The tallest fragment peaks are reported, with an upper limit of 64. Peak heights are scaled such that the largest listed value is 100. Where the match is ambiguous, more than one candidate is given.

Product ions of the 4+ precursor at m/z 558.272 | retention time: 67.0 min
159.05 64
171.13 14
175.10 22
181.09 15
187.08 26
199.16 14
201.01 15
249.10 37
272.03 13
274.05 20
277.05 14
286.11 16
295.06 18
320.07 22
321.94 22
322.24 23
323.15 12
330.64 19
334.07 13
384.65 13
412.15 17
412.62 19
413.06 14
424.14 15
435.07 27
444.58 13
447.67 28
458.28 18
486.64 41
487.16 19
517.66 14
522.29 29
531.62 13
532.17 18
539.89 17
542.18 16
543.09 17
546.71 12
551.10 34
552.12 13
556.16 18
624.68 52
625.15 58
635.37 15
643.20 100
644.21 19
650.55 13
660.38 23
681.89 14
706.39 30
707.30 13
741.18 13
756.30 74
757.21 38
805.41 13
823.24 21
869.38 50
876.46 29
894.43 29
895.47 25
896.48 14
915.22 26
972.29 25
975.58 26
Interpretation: no confident match
Neutral mass: 2229.059 Da

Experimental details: Digestion: trypsin. Fragmentation technique: HCD. Fragment m/z values are accurate only to about 0.5.